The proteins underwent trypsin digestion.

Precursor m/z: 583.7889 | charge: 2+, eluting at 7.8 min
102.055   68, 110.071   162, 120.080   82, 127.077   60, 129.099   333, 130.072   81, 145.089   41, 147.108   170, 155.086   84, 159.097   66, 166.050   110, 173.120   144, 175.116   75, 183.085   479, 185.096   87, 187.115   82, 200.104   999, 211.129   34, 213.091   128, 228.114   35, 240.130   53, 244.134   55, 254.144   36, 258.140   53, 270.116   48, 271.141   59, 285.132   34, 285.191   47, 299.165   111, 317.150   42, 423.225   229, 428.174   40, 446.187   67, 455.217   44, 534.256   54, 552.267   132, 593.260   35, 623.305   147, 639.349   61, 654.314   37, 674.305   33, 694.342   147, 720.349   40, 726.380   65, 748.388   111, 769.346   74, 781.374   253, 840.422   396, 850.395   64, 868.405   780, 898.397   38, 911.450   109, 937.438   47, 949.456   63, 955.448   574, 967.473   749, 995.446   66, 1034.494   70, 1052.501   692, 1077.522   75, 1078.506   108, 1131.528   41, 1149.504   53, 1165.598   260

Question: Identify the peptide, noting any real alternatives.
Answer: AQVSSAAEFEK - very high, 99%

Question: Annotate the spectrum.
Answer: 423.23 = y3 +FEK; 552.27 = y4 +E; 623.31 = y5 +A; 694.34 = y6 +A; 781.37 = y7 +S; 868.41 = y8 +S; 967.47 = y9 +V; 200.10 = b2 +AQ; 534.26 = y4-H2O; 850.40 = y8-H2O; 949.46 = y9-H2O; 1077.52 = y10-H2O; 1078.51 = y10-NH3; 102.06 = Imm-E; 120.08 = Imm-F